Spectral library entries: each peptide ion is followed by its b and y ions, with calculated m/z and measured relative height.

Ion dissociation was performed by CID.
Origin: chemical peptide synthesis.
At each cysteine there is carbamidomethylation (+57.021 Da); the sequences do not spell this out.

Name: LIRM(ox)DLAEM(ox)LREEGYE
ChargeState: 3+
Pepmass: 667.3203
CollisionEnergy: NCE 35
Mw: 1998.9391
m/z (Th) & Rel. Int. & assignment \\
227.175 & 1 & b2 \\
311.124 & 3 & y2 \\
323.173 & 1 & b5(2+) \\
368.145 & 3 & y3 \\
379.715 & 1 & b6(2+) \\
383.277 & 1 & b3 \\
415.234 & 1 & b7(2+) \\
448.211 & 1 & y7(2+) \\
479.755 & 2 & b8(2+) \\
497.188 & 2 & y4 \\
521.729 & 2 & y8(2+) \\
530.312 & 1 & b4 \\
553.273 & 6 & b9(2+) \\
586.250 & 2 & y9(2+) \\
621.769 & 2 & y10(2+) \\
626.230 & 2 & y5 \\
645.339 & 4 & b5 \\
678.311 & 1 & y11(2+) \\
687.865 & 7 & b11(2+) \\
735.824 & 1 & y12(2+) \\
752.387 & 8 & b12(2+) \\
758.423 & 1 & b6 \\
782.332 & 4 & y6 \\
809.342 & 1 & y13(2+) \\
816.908 & 37 & b13(2+) \\
829.460 & 2 & b7 \\
845.419 & 56 & b14(2+) \\
887.393 & 3 & y14(2+) \\
895.416 & 3 & y7 \\
926.950 & 100 & b15(2+) \\
958.503 & 2 & b8 \\
1042.451 & 1 & y8 \\
1105.538 & 1 & b9 \\
1171.494 & 1 & y9 \\
1218.622 & 1 & b10 \\
1242.531 & 1 & y10 \\

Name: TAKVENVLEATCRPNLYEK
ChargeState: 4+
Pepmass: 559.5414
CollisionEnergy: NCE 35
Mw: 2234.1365
m/z (Th) & Rel. Int. & assignment \\
173.092 & 1 & b2 \\
265.153 & 1 & b5(2+) \\
276.155 & 1 & y2 \\
276.655 & 1 & y4(2+) \\
301.187 & 2 & b3 \\
307.171 & 1 & y7(3+) \\
322.174 & 1 & b6(2+) \\
333.676 & 1 & y5(2+) \\
360.515 & 1 & y8(3+) \\
371.708 & 14 & b7(2+) \\
382.203 & 1 & y6(2+) \\
394.197 & 1 & y9(3+) \\
400.255 & 1 & b4 \\
417.877 & 1 & y10(3+) \\
428.250 & 21 & b8(2+) \\
439.219 & 1 & y3 \\
460.253 & 3 & y7(2+) \\
491.589 & 1 & b13(3+) \\
492.772 & 18 & b9(2+) \\
498.585 & 21 & y12(3+) \\
528.290 & 6 & b10(2+) \\
529.298 & 3 & b5 \\
531.608 & 5 & y13(3+) \\
540.269 & 10 & y8(2+) \\
552.303 & 2 & y4 \\
569.623 & 1 & y14(3+) \\
578.814 & 1 & b11(2+) \\
590.793 & 15 & y9(2+) \\
599.649 & 1 & b16(3+) \\
626.311 & 32 & y10(2+) \\
643.341 & 10 & b6 \\
645.660 & 1 & y16(3+) \\
654.003 & 1 & b17(3+) \\
658.829 & 1 & b12(2+) \\
666.346 & 2 & y5 \\
690.832 & 100 & y11(2+) \\
697.018 & 1 & b18(3+) \\
736.880 & 1 & b13(2+) \\
742.409 & 28 & b7 \\
747.375 & 42 & y12(2+) \\
763.398 & 1 & y6 \\
785.406 & 1 & b14(2+) \\
796.909 & 1 & y13(2+) \\
842.428 & 1 & b15(2+) \\
853.930 & 1 & y14(2+) \\
855.493 & 3 & b8 \\
898.970 & 1 & b16(2+) \\
918.451 & 1 & y15(2+) \\
919.500 & 1 & y7 \\
980.501 & 1 & b17(2+) \\
984.536 & 1 & b9 \\
1045.023 & 1 & b18(2+) \\
1055.573 & 1 & b10 \\
1067.552 & 1 & y18(2+) \\

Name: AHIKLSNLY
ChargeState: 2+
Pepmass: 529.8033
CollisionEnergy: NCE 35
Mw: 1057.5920
m/z (Th) & Rel. Int. & assignment \\
182.081 & 10 & y1 \\
209.103 & 53 & b2 \\
295.165 & 11 & y2 \\
322.187 & 45 & b3 \\
369.213 & 1 & y6(2+) \\
382.724 & 5 & b7(2+) \\
409.208 & 7 & y3 \\
425.755 & 7 & y7(2+) \\
439.266 & 100 & b8(2+) \\
450.282 & 5 & b4 \\
494.285 & 29 & y8(2+) \\
496.240 & 2 & y4 \\
563.366 & 9 & b5 \\
609.324 & 4 & y5 \\
650.398 & 15 & b6 \\
737.419 & 44 & y6 \\
764.441 & 20 & b7 \\
850.503 & 100 & y7 \\
877.525 & 27 & b8 \\
987.562 & 1 & y8 \\

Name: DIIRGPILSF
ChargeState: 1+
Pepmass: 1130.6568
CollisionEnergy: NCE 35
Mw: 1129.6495
m/z (Th) & Rel. Int. & assignment \\
342.202 & 1 & b3 \\
366.202 & 1 & y3 \\
479.286 & 1 & y4 \\
498.303 & 14 & b4 \\
555.325 & 4 & b5 \\
576.339 & 2 & y5 \\
633.361 & 4 & y6 \\
652.378 & 1 & b6 \\
765.462 & 2 & b7 \\
789.462 & 4 & y7 \\
878.546 & 5 & b8 \\
902.546 & 5 & y8 \\
965.578 & 13 & b9 \\
1015.630 & 100 & y9 \\

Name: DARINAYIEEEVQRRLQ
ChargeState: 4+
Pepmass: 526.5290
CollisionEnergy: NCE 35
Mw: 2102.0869
m/z (Th) & Rel. Int. & assignment \\
172.090 & 1 & b3(2+) \\
187.071 & 1 & b2 \\
191.459 & 1 & y4(3+) \\
234.145 & 1 & y5(3+) \\
260.160 & 1 & y2 \\
267.168 & 1 & y6(3+) \\
285.653 & 2 & b5(2+) \\
286.685 & 1 & y4(2+) \\
310.182 & 1 & y7(3+) \\
321.172 & 6 & b6(2+) \\
343.172 & 2 & b3 \\
350.714 & 2 & y5(2+) \\
353.196 & 1 & y8(3+) \\
396.211 & 3 & y9(3+) \\
400.248 & 3 & y6(2+) \\
402.704 & 30 & b7(2+) \\
416.262 & 1 & y3 \\
433.905 & 36 & y10(3+) \\
456.257 & 3 & b4 \\
459.246 & 22 & b8(2+) \\
464.770 & 6 & y7(2+) \\
511.939 & 8 & y12(3+) \\
529.291 & 2 & y8(2+) \\
549.953 & 1 & y13(3+) \\
563.285 & 1 & b14(3+) \\
570.299 & 4 & b5 \\
572.363 & 1 & y4 \\
587.648 & 2 & y14(3+) \\
588.288 & 2 & b10(2+) \\
641.337 & 30 & b6 \\
650.354 & 100 & y10(2+) \\
652.810 & 5 & b11(2+) \\
663.361 & 1 & y16(3+) \\
700.421 & 1 & y5 \\
702.344 & 1 & b12(2+) \\
731.886 & 25 & y11(2+) \\
766.373 & 1 & b13(2+) \\
767.405 & 6 & y12(2+) \\
799.490 & 1 & y6 \\
804.400 & 25 & b7 \\
824.426 & 2 & y13(2+) \\
844.424 & 1 & b14(2+) \\
917.484 & 2 & b8 \\
922.474 & 1 & b15(2+) \\
928.532 & 1 & y7 \\
959.019 & 1 & y15(2+) \\
994.537 & 1 & y16(2+) \\
1046.526 & 1 & b9 \\
1057.575 & 1 & y8 \\
1175.569 & 1 & b10 \\
1304.612 & 1 & b11 \\

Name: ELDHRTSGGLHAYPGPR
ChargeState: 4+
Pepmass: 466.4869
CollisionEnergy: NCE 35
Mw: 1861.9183
m/z (Th) & Rel. Int. & assignment \\
165.100 & 1 & y3(2+) \\
175.119 & 1 & y1 \\
213.627 & 16 & y4(2+) \\
217.778 & 1 & b5(3+) \\
243.134 & 1 & b2 \\
248.114 & 1 & b4(2+) \\
251.461 & 1 & b6(3+) \\
266.473 & 1 & y7(3+) \\
272.172 & 2 & y2 \\
280.472 & 1 & b7(3+) \\
295.158 & 5 & y5(2+) \\
299.479 & 1 & b8(3+) \\
304.168 & 1 & y8(3+) \\
318.486 & 1 & b9(3+) \\
323.175 & 1 & y9(3+) \\
326.164 & 1 & b5(2+) \\
329.193 & 6 & y3 \\
330.677 & 2 & y6(2+) \\
342.182 & 1 & y10(3+) \\
356.181 & 1 & b10(3+) \\
358.161 & 1 & b3 \\
399.206 & 3 & y7(2+) \\
401.867 & 13 & b11(3+) \\
404.876 & 1 & y12(3+) \\
425.546 & 1 & b12(3+) \\
426.246 & 100 & y4 \\
455.748 & 5 & y8(2+) \\
477.225 & 2 & b9(2+) \\
479.901 & 9 & b13(3+) \\
484.259 & 1 & y9(2+) \\
495.220 & 1 & b4 \\
502.596 & 23 & y14(3+) \\
512.251 & 2 & b14(3+) \\
512.770 & 2 & y10(2+) \\
531.259 & 7 & b15(3+) \\
540.938 & 9 & y15(3+) \\
556.286 & 3 & y11(2+) \\
563.609 & 6 & b16(3+) \\
578.633 & 3 & y16(3+) \\
589.309 & 13 & y5 \\
602.297 & 5 & b11(2+) \\
606.810 & 4 & y12(2+) \\
637.815 & 8 & b12(2+) \\
651.321 & 1 & b5 \\
660.346 & 8 & y6 \\
719.347 & 4 & b13(2+) \\
752.369 & 1 & b6 \\
753.390 & 1 & y14(2+) \\
796.384 & 1 & b15(2+) \\
810.903 & 1 & y15(2+) \\
839.401 & 1 & b7 \\
867.445 & 1 & y16(2+) \\
910.489 & 1 & y8 \\
953.444 & 1 & b9 \\
1024.532 & 1 & y10 \\
1066.528 & 1 & b10 \\

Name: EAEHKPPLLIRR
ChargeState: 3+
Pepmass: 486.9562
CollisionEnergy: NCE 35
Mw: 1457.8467
m/z (Th) & Rel. Int. & assignment \\
166.114 & 1 & y2(2+) \\
175.119 & 8 & y1 \\
201.087 & 2 & b2 \\
222.656 & 1 & y3(2+) \\
234.098 & 1 & b4(2+) \\
279.198 & 2 & y4(2+) \\
298.145 & 1 & b5(2+) \\
330.130 & 2 & b3 \\
331.220 & 2 & y2 \\
384.266 & 3 & y6(2+) \\
395.198 & 2 & b7(2+) \\
432.793 & 100 & y7(2+) \\
444.304 & 29 & y3 \\
451.740 & 2 & b8(2+) \\
467.188 & 8 & b4 \\
496.840 & 26 & y8(2+) \\
508.282 & 1 & b9(2+) \\
557.388 & 5 & y4 \\
565.369 & 34 & y9(2+) \\
595.283 & 5 & b5 \\
629.891 & 14 & y10(2+) \\
642.875 & 12 & b11(2+) \\
665.409 & 3 & y11(2+) \\
670.472 & 1 & y5 \\
767.525 & 1 & y6 \\
864.578 & 2 & y7 \\
1015.557 & 1 & b9 \\

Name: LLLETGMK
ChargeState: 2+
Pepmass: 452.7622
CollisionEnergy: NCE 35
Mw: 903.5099
m/z (Th) & Rel. Int. & assignment \\
147.113 & 1 & y1 \\
218.615 & 1 & y4(2+) \\
227.175 & 27 & b2 \\
278.153 & 1 & y2 \\
283.136 & 1 & y5(2+) \\
335.175 & 1 & y3 \\
339.678 & 2 & y6(2+) \\
340.259 & 4 & b3 \\
396.220 & 2 & y7(2+) \\
436.222 & 4 & y4 \\
469.302 & 1 & b4 \\
565.265 & 11 & y5 \\
570.350 & 1 & b5 \\
627.371 & 1 & b6 \\
678.349 & 100 & y6 \\
758.412 & 1 & b7 \\
791.433 & 5 & y7 \\

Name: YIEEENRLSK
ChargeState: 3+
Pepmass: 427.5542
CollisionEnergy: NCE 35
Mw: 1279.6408
m/z (Th) & Rel. Int. & assignment \\
147.113 & 1 & y1 \\
174.118 & 1 & y3(2+) \\
234.145 & 1 & y2 \\
252.169 & 1 & y4(2+) \\
277.155 & 9 & b2 \\
309.190 & 3 & y5(2+) \\
347.229 & 1 & y3 \\
373.711 & 1 & y6(2+) \\
406.197 & 1 & b3 \\
438.233 & 4 & y7(2+) \\
467.717 & 1 & b7(2+) \\
503.330 & 100 & y4 \\
524.259 & 1 & b8(2+) \\
535.240 & 1 & b4 \\
559.296 & 9 & y9(2+) \\
567.775 & 1 & b9(2+) \\
617.373 & 1 & y5 \\
664.282 & 1 & b5 \\
746.416 & 1 & y6 \\
778.325 & 1 & b6 \\
875.458 & 1 & y7 \\
934.427 & 1 & b7 \\
1004.501 & 1 & y8 \\

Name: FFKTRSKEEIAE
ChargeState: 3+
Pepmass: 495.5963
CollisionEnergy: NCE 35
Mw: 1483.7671
m/z (Th) & Rel. Int. & assignment \\
148.060 & 7 & y1 \\
212.123 & 1 & b3(2+) \\
219.098 & 7 & y2 \\
295.144 & 3 & b2 \\
332.182 & 1 & y3 \\
340.698 & 1 & b5(2+) \\
359.685 & 1 & y6(2+) \\
384.214 & 1 & b6(2+) \\
403.201 & 2 & y7(2+) \\
423.239 & 2 & b3 \\
448.261 & 2 & b7(2+) \\
461.224 & 1 & y4 \\
481.251 & 4 & y8(2+) \\
524.287 & 1 & b4 \\
531.775 & 5 & y9(2+) \\
577.304 & 7 & b9(2+) \\
590.267 & 1 & y5 \\
595.822 & 34 & y10(2+) \\
633.846 & 39 & b10(2+) \\
669.357 & 100 & y11(2+) \\
669.364 & 100 & b11(2+) \\
680.388 & 1 & b5 \\
718.362 & 1 & y6 \\
767.420 & 1 & b6 \\
805.394 & 1 & y7 \\
895.515 & 1 & b7 \\
961.495 & 1 & y8 \\
1024.557 & 1 & b8 \\
1062.543 & 1 & y9 \\
1153.600 & 1 & b9 \\
1190.638 & 1 & y10 \\

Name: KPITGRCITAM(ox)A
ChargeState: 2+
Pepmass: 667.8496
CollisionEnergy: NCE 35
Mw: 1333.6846
m/z (Th) & Rel. Int. & assignment \\
226.155 & 11 & b2 \\
237.090 & 16 & y2 \\
308.127 & 9 & y3 \\
327.208 & 4 & b6(2+) \\
339.239 & 11 & b3 \\
407.224 & 2 & b7(2+) \\
409.175 & 9 & y4 \\
440.287 & 12 & b4 \\
448.210 & 1 & y8(2+) \\
463.766 & 5 & b8(2+) \\
497.308 & 5 & b5 \\
498.734 & 3 & y9(2+) \\
514.289 & 18 & b9(2+) \\
522.259 & 4 & y5 \\
549.808 & 68 & b10(2+) \\
555.276 & 6 & y10(2+) \\
603.802 & 79 & y11(2+) \\
623.326 & 100 & b11(2+) \\
653.409 & 8 & b6 \\
682.290 & 2 & y6 \\
813.440 & 3 & b7 \\
838.391 & 5 & y7 \\
895.412 & 28 & y8 \\
926.524 & 38 & b8 \\
996.460 & 76 & y9 \\
1027.572 & 10 & b9 \\
1098.609 & 25 & b10 \\
1109.544 & 39 & y10 \\
1206.597 & 61 & y11 \\
1245.644 & 1 & b11 \\

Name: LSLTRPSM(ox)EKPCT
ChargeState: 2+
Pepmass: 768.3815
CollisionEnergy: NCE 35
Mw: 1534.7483
m/z (Th) & Rel. Int. & assignment \\
280.096 & 3 & y2 \\
377.149 & 41 & y3 \\
378.224 & 6 & b7(2+) \\
391.165 & 1 & y6(2+) \\
415.255 & 1 & b4 \\
451.742 & 1 & b8(2+) \\
483.207 & 1 & y8(2+) \\
505.244 & 6 & y4 \\
516.263 & 1 & b9(2+) \\
561.258 & 1 & y9(2+) \\
571.356 & 20 & b5 \\
580.311 & 2 & b10(2+) \\
611.781 & 2 & y10(2+) \\
628.837 & 9 & b11(2+) \\
634.286 & 2 & y5 \\
668.323 & 7 & y11(2+) \\
668.409 & 7 & b6 \\
708.852 & 22 & b12(2+) \\
711.839 & 3 & y12(2+) \\
755.441 & 2 & b7 \\
781.322 & 1 & y6 \\
868.354 & 1 & y7 \\
902.476 & 4 & b8 \\
965.407 & 12 & y8 \\
1031.519 & 12 & b9 \\
1121.508 & 2 & y9 \\
1159.614 & 100 & b10 \\
1222.555 & 1 & y10 \\
1335.640 & 1 & y11 \\
1422.672 & 1 & y12 \\

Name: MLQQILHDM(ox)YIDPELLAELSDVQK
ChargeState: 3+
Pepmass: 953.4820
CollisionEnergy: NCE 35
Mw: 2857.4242
m/z (Th) & Rel. Int. & assignment \\
275.171 & 1 & y2 \\
373.190 & 1 & b3 \\
374.240 & 2 & y3 \\
489.267 & 48 & y4 \\
490.255 & 13 & b8(2+) \\
501.249 & 1 & b4 \\
501.777 & 1 & y9(2+) \\
558.319 & 3 & y10(2+) \\
563.773 & 1 & b9(2+) \\
576.299 & 21 & y5 \\
645.305 & 7 & b10(2+) \\
671.367 & 12 & y12(2+) \\
689.383 & 12 & y6 \\
727.417 & 4 & b6 \\
728.880 & 3 & y13(2+) \\
759.360 & 10 & b12(2+) \\
785.422 & 4 & y14(2+) \\
818.425 & 15 & y7 \\
864.476 & 3 & b7 \\
872.408 & 14 & b14(2+) \\
889.463 & 22 & y8 \\
928.950 & 26 & b15(2+) \\
979.503 & 1 & b8 \\
985.492 & 21 & b16(2+) \\
997.985 & 2 & y17(2+) \\
1002.547 & 8 & y9 \\
1021.010 & 10 & b17(2+) \\
1066.514 & 1 & y18(2+) \\
1085.532 & 21 & b18(2+) \\
1115.631 & 3 & y10 \\
1126.538 & 2 & b9 \\
1142.074 & 33 & b19(2+) \\
1179.599 & 1 & y20(2+) \\
1185.590 & 100 & b20(2+) \\
1243.103 & 9 & b21(2+) \\
1243.628 & 9 & y21(2+) \\
1244.673 & 9 & y11 \\
1289.602 & 4 & b10 \\
1292.637 & 16 & b22(2+) \\
1307.657 & 2 & y22(2+) \\
1341.726 & 7 & y12 \\
1356.667 & 44 & b23(2+) \\
1402.686 & 11 & b11 \\
1456.753 & 3 & y13 \\
1517.713 & 12 & b12 \\
1569.837 & 1 & y14 \\
1614.766 & 1 & b13 \\
1732.900 & 1 & y15 \\
1743.808 & 1 & b14 \\
1856.892 & 1 & b15 \\
1994.963 & 1 & y17 \\